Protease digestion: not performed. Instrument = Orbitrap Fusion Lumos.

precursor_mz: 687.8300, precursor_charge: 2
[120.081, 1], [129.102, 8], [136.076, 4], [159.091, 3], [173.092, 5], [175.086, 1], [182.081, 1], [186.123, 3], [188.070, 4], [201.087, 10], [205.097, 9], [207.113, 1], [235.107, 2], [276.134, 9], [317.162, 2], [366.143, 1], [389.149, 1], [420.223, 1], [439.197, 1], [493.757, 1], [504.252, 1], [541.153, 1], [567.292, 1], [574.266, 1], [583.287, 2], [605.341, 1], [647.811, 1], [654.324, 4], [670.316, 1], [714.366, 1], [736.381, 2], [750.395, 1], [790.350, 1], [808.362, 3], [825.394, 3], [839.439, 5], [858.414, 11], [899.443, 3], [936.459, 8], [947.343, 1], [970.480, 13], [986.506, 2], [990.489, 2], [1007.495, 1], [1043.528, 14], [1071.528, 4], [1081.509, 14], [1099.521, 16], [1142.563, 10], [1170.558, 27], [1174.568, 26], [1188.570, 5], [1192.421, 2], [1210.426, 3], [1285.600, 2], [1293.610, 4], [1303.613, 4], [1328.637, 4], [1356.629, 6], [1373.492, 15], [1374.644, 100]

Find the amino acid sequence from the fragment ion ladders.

The precursor has m/z 687.8300 and charge 2+, which gives a neutral mass of 1373.645 Da.

Series: y; read from: C-terminus; start: water plus a proton (19.018):
y1 205.097: +186.079 = W
y2 276.134: +71.037 = A
y3 439.197: +163.063 = Y
y4 567.292: +128.095 = K
y5 714.366: +147.074 = F
y7 858.414: +144.048 = tentatively G + S, order unknown
y8 986.506: +128.092 = K
y9 1043.528: +57.022 = G
y10 1174.568: +131.040 = M
y11 1303.613: +129.045 = E
Delta mass, final y ion to intact peptide (MH+): 71.04 = A

b series read N-terminus first; origin at a proton (1.007):
b2 201.087: +200.080 = tentatively A + E, or C + P, order unknown
b4 389.149: +188.062 = tentatively G + M, or S + T, order unknown
b6 574.266: +185.117 = tentatively G + K, order unknown
b8 808.362: +234.096 = tentatively A + Y, or F + S, or H + P, order unknown
b9 936.459: +128.097 = K
b10 1099.521: +163.062 = Y
b11 1170.558: +71.037 = A
Between the last b ion and the whole peptide (MH+ - H2O): 186.08 = W

The complement of y 858.414 lies 57.02 from b 574.266: G
The complement of y 714.366 lies 87.03 from b 574.266: S

Match: AEMGKGSFKYAW, calculated mass 1373.644 Da.

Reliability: secure
Explained peaks: 205.097: y_1, 276.134: y_2, 439.197: y_3, 567.292: y_4, 714.366: y_5, 858.414: y_7, 986.506: y_8, 493.757: y_8^2+, 1043.528: y_9, 1174.568: y_10, 1303.613: y_11, 201.087: b_2, 389.149: b_4, 574.266: b_6, 808.362: b_8, 936.459: b_9, 1099.521: b_10, 1170.558: b_11, 1285.600: y_11-H2O, 790.350: b_8-H2O, 1081.509: b_10-H2O, 173.092: a_2, 1071.528: a_10, 1142.563: a_11, 1374.644: p, 186.123: internal GK, 207.113: internal SF-CO, 235.107: internal SF, 317.162: internal MGK, 420.223: internal KGSF, 120.081: imm. F, 136.076: imm. Y, 159.091: imm. W